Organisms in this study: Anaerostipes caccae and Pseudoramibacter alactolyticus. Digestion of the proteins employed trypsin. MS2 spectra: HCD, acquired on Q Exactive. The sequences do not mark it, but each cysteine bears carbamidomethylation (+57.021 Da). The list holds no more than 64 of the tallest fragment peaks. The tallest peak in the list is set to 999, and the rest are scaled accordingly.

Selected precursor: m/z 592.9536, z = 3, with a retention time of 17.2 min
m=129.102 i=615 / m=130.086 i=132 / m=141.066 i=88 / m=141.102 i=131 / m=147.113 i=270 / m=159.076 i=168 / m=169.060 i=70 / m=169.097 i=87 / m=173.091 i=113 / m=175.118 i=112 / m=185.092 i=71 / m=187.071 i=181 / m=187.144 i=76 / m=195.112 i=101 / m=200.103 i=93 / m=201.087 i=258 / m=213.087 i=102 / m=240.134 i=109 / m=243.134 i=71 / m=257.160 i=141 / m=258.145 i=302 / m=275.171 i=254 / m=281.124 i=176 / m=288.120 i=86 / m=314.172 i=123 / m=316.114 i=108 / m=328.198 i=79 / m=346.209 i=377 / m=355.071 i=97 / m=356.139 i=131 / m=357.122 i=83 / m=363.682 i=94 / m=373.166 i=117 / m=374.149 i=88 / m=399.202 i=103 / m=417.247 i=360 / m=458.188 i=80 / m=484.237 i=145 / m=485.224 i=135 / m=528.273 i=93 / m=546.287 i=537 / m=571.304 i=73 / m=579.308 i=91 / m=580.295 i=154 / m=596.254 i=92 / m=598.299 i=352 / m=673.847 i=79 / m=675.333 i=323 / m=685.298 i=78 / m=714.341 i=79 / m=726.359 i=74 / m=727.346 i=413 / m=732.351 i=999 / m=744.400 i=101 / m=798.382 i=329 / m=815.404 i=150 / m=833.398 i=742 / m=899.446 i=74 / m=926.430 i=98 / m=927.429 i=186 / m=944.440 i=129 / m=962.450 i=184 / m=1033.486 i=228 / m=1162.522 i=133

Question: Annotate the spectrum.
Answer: 147.11 -> y1 +K; 275.17 -> y2 +Q; 346.21 -> y3 +A; 417.25 -> y4 +A; 546.29 -> y5 +E; 675.33 -> y6 +E; 732.35 -> y7 +G; 833.40 -> y8 +T; 962.45 -> y9 +E; 1033.49 -> y10 +A; 1162.52 -> y11 +E; 374.15 -> b4; 815.40 -> b8; 129.10 -> y1-H2O; 130.09 -> y1-NH3; 257.16 -> y2-H2O; 258.15 -> y2-NH3; 328.20 -> y3-H2O; 528.27 -> y5-H2O; 714.34 -> y7-H2O; 169.06 -> b2-NH3; 356.14 -> b4-H2O; 357.12 -> b4-NH3; 484.24 -> b5-H2O; 598.30 -> b6-NH3; 726.36 -> b7-H2O; 727.35 -> b7-NH3; 363.68 -> b7-H2O^2; 798.38 -> b8-NH3; 399.20 -> b8-H2O^2; 926.43 -> b9-H2O; 927.43 -> b9-NH3; 141.07 -> int TG-H2O; 159.08 -> int TG; 173.09 -> int EA-CO; 187.07 -> int GE; 200.10 -> int AQ; 201.09 -> int EA; 243.13 -> int IE; 288.12 -> int ETG; 314.17 -> int IEA; 316.11 -> int GEE

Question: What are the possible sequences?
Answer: QGGMKIEAETGEEAAQK
Reliability: 0.99

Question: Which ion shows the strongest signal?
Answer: The ion y7 accounts for m/z 732.351: the last 7 residues (GEEAAQK), charge 1+.

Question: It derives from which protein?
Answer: Electron transfer flavoprotein small subunit (etfB, E6MI06, Pseudoramibacter alactolyticus), residues 239 to 255.

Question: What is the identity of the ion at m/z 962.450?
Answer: m/z 962.450 = y9; the last 9 residues (ETGEEAAQK), charge 1+.